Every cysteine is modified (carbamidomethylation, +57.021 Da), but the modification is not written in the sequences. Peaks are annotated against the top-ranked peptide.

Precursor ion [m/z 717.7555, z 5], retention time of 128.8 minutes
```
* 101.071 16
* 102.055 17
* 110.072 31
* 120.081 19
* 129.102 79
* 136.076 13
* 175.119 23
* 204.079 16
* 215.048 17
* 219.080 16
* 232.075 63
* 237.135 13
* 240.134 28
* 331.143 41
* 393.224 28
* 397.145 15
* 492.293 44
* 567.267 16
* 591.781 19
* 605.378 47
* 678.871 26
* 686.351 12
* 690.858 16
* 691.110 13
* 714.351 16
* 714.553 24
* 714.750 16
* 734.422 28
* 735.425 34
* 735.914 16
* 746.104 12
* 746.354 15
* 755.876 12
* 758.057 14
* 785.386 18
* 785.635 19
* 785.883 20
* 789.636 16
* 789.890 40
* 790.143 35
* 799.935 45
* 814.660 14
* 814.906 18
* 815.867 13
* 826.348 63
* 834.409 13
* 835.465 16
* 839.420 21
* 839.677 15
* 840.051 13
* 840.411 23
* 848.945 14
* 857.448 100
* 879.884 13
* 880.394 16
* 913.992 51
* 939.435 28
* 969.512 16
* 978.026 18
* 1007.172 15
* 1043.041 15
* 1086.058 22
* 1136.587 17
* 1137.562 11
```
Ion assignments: 175.119 = y1, 393.224 = y3, 492.293 = y4, 605.378 = y5, 734.422 = y6, 835.465 = y7, 678.871 = y11^2+, 799.935 = y13^2+, 857.448 = y14^2+, 913.992 = y15^2+, 978.026 = y16^2+, 1086.058 = y18^2+, 1136.587 = y19^2+, 758.057 = y19^3+, 232.075 = b2, 331.143 = b3, 567.267 = b5, 826.348 = b8, 939.435 = b9, 591.781 = b11^2+, 815.867 = b15^2+, 969.512 = y16-NH3^2+, 204.079 = a2, 714.351 = parent-NH3^5+, 237.135 = int(VH), 397.145 = int(HGSD), 101.071 = imm Q, 102.055 = imm E, 110.072 = imm H, 120.081 = imm F, 714.553 = parent-NH3^5+ isotope, 714.750 = parent-NH3^5+ 2nd isotope
Top hit: ACVVHGSDLKDMTSEQLDEILRDHTEIVFAR, probability 0.99
Monoisotopic mass: 3583.7399 Da | Mass error: +0.3 ppm | Explained intensity: 59% | Bond coverage: 19 of 30 | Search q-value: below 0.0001 | Protein match: Sodium/potassium-transporting ATPase subunit alpha-2 (Atp1a2, Q6PIE5) | Location: 659-689 | Protein's organism: Mus musculus | Measured neutral mass: 3583.741 Da | Order not shown by the fragments: A1-C2, V4-H5, G6-D8, K10-D11, S14-E15, E19-I20, L21-H24, F29-A30

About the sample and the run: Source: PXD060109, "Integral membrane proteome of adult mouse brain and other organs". Organism(s): Mus musculus. Sample conditions: genotype: wild type; material: forebrain; extract: integral membrane fraction (carbonate-extracted); time: adult. The peptides come from proteins digested with trypsin.